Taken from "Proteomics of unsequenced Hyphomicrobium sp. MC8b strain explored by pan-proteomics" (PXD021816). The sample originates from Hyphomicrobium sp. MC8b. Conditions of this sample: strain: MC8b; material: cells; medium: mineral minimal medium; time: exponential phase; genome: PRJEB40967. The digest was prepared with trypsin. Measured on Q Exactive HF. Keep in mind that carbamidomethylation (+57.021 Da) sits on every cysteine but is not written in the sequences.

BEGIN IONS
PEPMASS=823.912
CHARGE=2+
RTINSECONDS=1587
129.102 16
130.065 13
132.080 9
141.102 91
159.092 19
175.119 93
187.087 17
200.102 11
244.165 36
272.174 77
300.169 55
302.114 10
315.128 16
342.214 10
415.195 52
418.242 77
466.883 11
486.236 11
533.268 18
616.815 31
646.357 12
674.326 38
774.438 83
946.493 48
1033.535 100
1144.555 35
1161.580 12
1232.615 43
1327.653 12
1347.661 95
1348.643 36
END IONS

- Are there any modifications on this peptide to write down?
  No, none to report.

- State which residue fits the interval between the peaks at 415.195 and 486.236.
  The distance between the peaks is 71.041, which fits the residue mass of alanine (A), 71.037.

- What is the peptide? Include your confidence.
  LWDAQSGDKLDKDR (0.99)

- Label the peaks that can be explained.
  175.119  y1
418.242  y3
533.268  y4
646.357  y5
774.438  y6
946.493  y8
1033.535  y9
1161.580  y10
1232.615  y11
616.815  y11++
1347.661  y12
674.326  y12++
300.169  b2
415.195  b3
486.236  b4
1144.555  y10-NH3
272.174  a2
200.102  AQ internal
302.114  WD internal
315.128  DAQ internal
159.092  imm(W)

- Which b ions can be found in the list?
  b2, b3 and b4.

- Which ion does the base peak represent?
  m/z 1033.535: y9, the last 9 residues (SGDKLDKDR), charge 1+.

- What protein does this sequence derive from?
  Phosphoribosylaminoimidazole-succinocarboxamide synthase (purC, N0B7Z5, Hyphomicrobium denitrificans), residues 204 to 217.

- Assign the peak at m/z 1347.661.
  The ion observed at m/z 1347.661 is y12. It represents the last 12 residues (DAQSGDKLDKDR), charge 1+.